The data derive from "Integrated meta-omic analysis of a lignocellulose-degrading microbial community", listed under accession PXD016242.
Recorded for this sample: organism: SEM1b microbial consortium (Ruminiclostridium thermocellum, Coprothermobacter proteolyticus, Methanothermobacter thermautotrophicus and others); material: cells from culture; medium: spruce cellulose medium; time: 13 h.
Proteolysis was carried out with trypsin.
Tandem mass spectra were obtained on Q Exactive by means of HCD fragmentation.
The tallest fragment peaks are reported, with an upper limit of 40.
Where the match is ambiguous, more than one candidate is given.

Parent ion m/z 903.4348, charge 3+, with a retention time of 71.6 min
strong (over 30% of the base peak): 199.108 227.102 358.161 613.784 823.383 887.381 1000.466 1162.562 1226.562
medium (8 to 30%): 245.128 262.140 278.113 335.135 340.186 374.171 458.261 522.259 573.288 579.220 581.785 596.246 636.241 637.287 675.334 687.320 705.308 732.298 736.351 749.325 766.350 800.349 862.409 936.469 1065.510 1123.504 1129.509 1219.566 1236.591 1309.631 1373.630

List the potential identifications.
{"GNYNFGLLEDLVFPEISYDM(ox)IDK": "99%"}

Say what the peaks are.
199.11 PE-CO internal; 227.10 PE internal; 245.13 FP internal; 262.14 y2; 278.11 NY internal; 335.14 b3; 340.19 PEI internal; 358.16 LED internal; 374.17 FPE internal; 458.26 y4-CH4SO; 522.26 y4; 573.29 y5-CH4SO; 579.22 b5-NH3; 581.79 y10-CH4SO(2+); 596.25 b5; 613.78 y10(2+); 636.24 b6-NH3; 637.29 y5; 687.32 y11(2+); 705.31 PEISYD internal; 736.35 y6-CH4SO; 749.33 b7-NH3; 766.35 b7; 800.35 y6; 823.38 y7-CH4SO; 862.41 b8-NH3; 887.38 y7; 936.47 y8-CH4SO; 1000.47 y8; 1065.51 y9-CH4SO; 1123.50 b10; 1129.51 y9; 1162.56 y10-CH4SO; 1219.57 b11-NH3; 1226.56 y10; 1236.59 b11; 1309.63 y11-CH4SO; 1373.63 y11

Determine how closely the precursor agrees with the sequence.
By calculation the m/z is 903.4315, which means an error of +3.6 ppm.

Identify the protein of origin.
Large ribosomal subunit protein uL5 (rplE, B5Y976, Coprothermobacter proteolyticus), residues 125 to 147.

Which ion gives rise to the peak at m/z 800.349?
m/z 800.349: y6, the last 6 residues (YDMIDK), charge 1+.